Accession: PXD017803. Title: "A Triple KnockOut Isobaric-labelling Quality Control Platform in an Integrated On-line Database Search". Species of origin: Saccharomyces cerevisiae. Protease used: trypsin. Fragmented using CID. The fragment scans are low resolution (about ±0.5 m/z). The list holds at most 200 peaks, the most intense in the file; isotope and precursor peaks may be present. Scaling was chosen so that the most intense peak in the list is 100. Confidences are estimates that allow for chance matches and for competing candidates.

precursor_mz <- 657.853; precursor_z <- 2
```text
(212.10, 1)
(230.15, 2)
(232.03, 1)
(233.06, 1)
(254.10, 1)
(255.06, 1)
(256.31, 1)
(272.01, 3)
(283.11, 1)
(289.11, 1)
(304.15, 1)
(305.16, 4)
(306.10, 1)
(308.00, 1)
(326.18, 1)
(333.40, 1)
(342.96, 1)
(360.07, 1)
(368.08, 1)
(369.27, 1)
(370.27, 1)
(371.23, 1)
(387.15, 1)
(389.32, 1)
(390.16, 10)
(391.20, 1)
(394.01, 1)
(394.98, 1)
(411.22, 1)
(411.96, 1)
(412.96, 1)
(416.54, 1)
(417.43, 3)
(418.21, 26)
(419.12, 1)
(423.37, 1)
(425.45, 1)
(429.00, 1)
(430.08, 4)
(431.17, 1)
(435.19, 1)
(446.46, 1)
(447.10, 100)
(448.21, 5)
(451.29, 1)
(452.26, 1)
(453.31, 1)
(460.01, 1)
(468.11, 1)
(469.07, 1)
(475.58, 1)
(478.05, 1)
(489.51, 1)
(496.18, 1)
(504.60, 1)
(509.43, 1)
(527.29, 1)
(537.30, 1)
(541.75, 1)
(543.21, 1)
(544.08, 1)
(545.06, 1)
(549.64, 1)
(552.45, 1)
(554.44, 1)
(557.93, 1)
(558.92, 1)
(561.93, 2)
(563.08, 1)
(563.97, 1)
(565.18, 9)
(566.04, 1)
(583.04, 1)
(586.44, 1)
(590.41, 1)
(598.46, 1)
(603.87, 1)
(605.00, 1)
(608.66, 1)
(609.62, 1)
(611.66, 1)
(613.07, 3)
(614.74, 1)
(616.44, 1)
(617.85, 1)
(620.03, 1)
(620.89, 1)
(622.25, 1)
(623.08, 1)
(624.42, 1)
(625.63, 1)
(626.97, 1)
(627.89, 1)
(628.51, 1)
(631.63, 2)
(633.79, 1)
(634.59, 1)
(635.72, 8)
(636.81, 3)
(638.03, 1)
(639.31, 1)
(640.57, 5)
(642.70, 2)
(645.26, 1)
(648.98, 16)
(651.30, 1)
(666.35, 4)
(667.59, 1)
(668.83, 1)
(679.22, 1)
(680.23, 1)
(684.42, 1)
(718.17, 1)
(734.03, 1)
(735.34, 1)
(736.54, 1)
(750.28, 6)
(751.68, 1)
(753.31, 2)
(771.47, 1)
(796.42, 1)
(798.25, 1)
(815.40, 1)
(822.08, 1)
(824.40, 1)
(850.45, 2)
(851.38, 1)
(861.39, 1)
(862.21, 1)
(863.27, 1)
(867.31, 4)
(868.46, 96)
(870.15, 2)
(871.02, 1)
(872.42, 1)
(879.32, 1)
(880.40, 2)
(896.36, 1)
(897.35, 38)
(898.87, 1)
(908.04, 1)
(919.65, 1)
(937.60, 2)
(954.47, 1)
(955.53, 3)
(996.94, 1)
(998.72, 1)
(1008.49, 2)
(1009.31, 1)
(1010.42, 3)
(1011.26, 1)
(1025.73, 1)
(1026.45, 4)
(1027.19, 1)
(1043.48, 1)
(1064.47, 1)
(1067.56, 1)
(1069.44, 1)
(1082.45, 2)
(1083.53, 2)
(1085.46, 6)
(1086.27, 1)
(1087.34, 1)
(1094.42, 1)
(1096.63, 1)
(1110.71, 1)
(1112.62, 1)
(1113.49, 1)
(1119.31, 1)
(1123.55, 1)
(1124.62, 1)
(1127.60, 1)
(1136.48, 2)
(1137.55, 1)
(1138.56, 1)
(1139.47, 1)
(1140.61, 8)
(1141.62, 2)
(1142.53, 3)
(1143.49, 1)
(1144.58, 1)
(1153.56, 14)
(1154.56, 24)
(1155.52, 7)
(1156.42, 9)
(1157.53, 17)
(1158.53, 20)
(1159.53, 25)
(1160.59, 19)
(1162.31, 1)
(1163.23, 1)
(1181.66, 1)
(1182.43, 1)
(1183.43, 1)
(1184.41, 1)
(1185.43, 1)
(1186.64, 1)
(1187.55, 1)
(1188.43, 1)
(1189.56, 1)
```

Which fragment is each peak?
447.10 y4 | 750.28 y7 | 897.35 y8 | 418.21 b1 | 565.18 b2 | 666.35 b3 | 753.31 b4 | 868.46 b5 | 955.53 b6 | 1026.45 b7 | 1140.61 b8 | 272.01 y2-NH3 | 430.08 y4-NH3 | 1008.49 b7-H2O | 390.16 a1 | 648.98 precursor-H2O 2+ | 419.12 b1 13C | 431.17 y4-NH3 13C | 448.21 y4 13C | 566.04 b2 13C | 1009.31 b7-H2O 13C | 1141.62 b8 13C

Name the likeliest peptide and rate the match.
{"[iTRAQ8plex]-IFTSDSANR": "very high"}

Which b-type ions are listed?
b1, b2, b3, b4, b5, b6, b7 and b8.